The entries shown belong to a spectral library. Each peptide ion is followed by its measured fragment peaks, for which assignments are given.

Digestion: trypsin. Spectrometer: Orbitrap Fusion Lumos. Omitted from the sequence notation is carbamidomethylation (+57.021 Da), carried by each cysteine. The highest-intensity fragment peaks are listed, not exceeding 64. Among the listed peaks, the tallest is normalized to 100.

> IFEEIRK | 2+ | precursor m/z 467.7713
	mass=110.071, height=5
	mass=120.081, height=31 <imm F>
	mass=129.102, height=3 <y1-H2O>
	mass=130.086, height=1 <y1-NH3>
	mass=147.112, height=4 <y1>
	mass=169.060, height=9
	mass=173.128, height=1
	mass=175.118, height=3
	mass=223.155, height=2
	mass=233.164, height=41 <a2>
	mass=234.144, height=1
	mass=237.134, height=1
	mass=249.122, height=6 <int. FE-CO>
	mass=253.165, height=1
	mass=259.091, height=2 <int. EE>
	mass=261.159, height=10 <b2>
	mass=277.117, height=6 <int. FE>
	mass=286.188, height=2 <y2-NH3>
	mass=288.202, height=5
	mass=303.212, height=6 <y2>
	mass=328.689, height=3 <y5-H2O²⁺>
	mass=331.196, height=5
	mass=337.694, height=2 <y5²⁺>
	mass=390.202, height=1 <b3>
	mass=406.160, height=2 <int. FEE>
	mass=416.297, height=19 <y3>
	mass=417.244, height=3
	mass=437.747, height=2
	mass=525.317, height=2
	mass=526.319, height=2
	mass=527.325, height=2 <y4-H2O>
	mass=528.269, height=4
	mass=545.340, height=20 <y4>
	mass=546.281, height=17
	mass=638.353, height=3
	mass=640.335, height=1
	mass=648.347, height=1
	mass=656.371, height=6 <y5-H2O>
	mass=657.361, height=4 <y5-NH3>
	mass=674.381, height=90 <y5>
	mass=685.397, height=2
	mass=691.374, height=1
	mass=693.355, height=17
	mass=737.423, height=1
	mass=788.423, height=1 <b6>
	mass=803.436, height=2 <y6-H2O>
	mass=804.428, height=4 <y6-NH3>
	mass=821.449, height=100 <y6>
Confidence: 99%

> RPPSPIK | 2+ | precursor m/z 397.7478
	mass=110.071, height=22
	mass=112.087, height=3 <imm R-NH3>
	mass=115.086, height=2
	mass=120.081, height=43
	mass=129.102, height=26 <y1-H2O>
	mass=130.086, height=33 <y1-NH3>
	mass=136.076, height=11
	mass=145.097, height=2
	mass=147.113, height=30 <y1>
	mass=157.108, height=6
	mass=166.060, height=1
	mass=175.119, height=6
	mass=183.149, height=6 <int. PI-CO>
	mass=196.623, height=4
	mass=205.628, height=2
	mass=210.621, height=2 <b4-H2O²⁺>
	mass=211.143, height=2 <int. PI>
	mass=219.626, height=2 <b4²⁺>
	mass=237.134, height=2 <b2-NH3>
	mass=254.158, height=11 <b2>
	mass=260.197, height=1 <y2>
	mass=266.160, height=3
	mass=282.146, height=2 <int. PPS>
	mass=283.143, height=2
	mass=303.143, height=4
	mass=320.171, height=2
	mass=357.249, height=4 <y3>
	mass=359.239, height=1
	mass=380.204, height=6
	mass=381.225, height=2
	mass=393.223, height=2
	mass=408.237, height=2
	mass=410.250, height=10 <a4>
	mass=420.234, height=40 <b4-H2O>
	mass=424.268, height=2
	mass=435.715, height=2
	mass=438.245, height=100 <b4>
	mass=444.280, height=2 <y4>
	mass=458.717, height=1
	mass=464.291, height=3
	mass=492.279, height=1 <int. PPSPI>
	mass=503.297, height=2
	mass=513.759, height=2
	mass=517.285, height=3 <b5-H2O>
	mass=522.757, height=3
	mass=523.270, height=2
	mass=535.298, height=8 <b5>
	mass=546.270, height=2
	mass=602.379, height=4
	mass=603.362, height=9
	mass=620.386, height=65 <a6>
	mass=631.380, height=3
	mass=638.387, height=6 <y6>
	mass=648.381, height=19 <b6>
	mass=660.303, height=3
	mass=665.406, height=2
	mass=666.385, height=3
	mass=689.340, height=2
	mass=717.333, height=3
	mass=725.354, height=2
	mass=733.360, height=5
	mass=743.346, height=2
	mass=761.357, height=4
	mass=794.489, height=25 <p>
Confidence: 85%
Close rivals: RPPSPLK - 10%

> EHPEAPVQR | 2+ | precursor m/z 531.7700
	mass=110.071, height=4 <imm H>
	mass=156.076, height=2
	mass=166.061, height=4
	mass=175.119, height=3 <y1>
	mass=176.081, height=2
	mass=194.092, height=1
	mass=204.076, height=1
	mass=221.103, height=14
	mass=227.102, height=3 <int. PE>
	mass=239.113, height=5 <a2>
	mass=249.098, height=25 <b2-H2O>
	mass=250.079, height=6
	mass=267.108, height=32 <b2>
	mass=298.139, height=3 <int. PEA>
	mass=482.271, height=2 <y4-NH3>
	mass=499.298, height=7 <y4>
	mass=570.334, height=16 <y5>
	mass=699.376, height=6 <y6>
	mass=779.404, height=3 <y7-NH3>
	mass=796.429, height=100 <y7>
	mass=915.479, height=2 <y8-H2O>
	mass=933.486, height=3 <y8>
	mass=1044.521, height=4
Confidence: 99%